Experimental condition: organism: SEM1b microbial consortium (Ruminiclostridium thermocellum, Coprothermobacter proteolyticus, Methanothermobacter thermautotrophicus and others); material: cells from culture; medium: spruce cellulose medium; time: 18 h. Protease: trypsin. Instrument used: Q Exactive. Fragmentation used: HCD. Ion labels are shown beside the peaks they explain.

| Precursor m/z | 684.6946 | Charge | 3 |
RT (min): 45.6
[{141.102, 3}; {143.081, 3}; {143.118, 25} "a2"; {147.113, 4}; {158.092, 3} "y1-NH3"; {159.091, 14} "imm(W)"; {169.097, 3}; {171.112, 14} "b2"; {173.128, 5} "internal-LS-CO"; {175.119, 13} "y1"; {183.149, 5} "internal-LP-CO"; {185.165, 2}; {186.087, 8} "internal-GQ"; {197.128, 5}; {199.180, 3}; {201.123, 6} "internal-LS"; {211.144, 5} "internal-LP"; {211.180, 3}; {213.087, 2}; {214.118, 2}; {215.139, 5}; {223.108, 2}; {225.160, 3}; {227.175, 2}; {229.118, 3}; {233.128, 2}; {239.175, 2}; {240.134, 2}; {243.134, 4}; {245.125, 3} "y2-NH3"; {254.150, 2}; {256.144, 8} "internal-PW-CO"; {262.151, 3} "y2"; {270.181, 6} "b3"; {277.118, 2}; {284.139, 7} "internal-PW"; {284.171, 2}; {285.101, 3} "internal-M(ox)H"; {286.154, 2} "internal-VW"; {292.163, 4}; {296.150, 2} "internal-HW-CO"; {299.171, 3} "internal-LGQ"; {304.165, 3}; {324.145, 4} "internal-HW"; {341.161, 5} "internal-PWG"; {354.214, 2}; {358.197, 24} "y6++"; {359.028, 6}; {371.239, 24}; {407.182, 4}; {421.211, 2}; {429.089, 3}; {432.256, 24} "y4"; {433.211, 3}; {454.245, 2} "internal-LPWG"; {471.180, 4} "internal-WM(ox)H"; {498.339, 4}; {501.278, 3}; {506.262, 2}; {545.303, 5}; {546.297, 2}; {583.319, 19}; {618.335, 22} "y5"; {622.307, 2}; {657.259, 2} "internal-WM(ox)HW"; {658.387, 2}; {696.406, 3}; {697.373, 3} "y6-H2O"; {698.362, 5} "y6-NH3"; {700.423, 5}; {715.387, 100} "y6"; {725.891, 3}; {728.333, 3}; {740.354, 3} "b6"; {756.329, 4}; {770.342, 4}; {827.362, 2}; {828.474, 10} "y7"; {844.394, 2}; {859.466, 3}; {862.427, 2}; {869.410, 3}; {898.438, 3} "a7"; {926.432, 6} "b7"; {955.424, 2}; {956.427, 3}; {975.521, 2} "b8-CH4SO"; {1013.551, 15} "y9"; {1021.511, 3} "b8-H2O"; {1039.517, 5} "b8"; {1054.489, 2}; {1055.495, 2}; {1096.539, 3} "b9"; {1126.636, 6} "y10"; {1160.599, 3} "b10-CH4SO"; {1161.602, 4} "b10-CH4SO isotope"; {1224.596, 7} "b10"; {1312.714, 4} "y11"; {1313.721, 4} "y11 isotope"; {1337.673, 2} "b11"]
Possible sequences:
1. GIVWM(ox)HWLGQLPWGLSR [99%]
Modifications: oxidation on M5 | Formula: C98H142N26O21S | Calculated mass: 2051.0564 Da | Precursor error: +2.7 ppm | Explained intensity: 68% | Protein: PTS system fructose/mannose-specific IIC component (COPRO5265_1497, B5Y675) | Taxon: Coprothermobacter proteolyticus | Order not fixed by the main ion series: G1-I2, W4-H6, G14-L15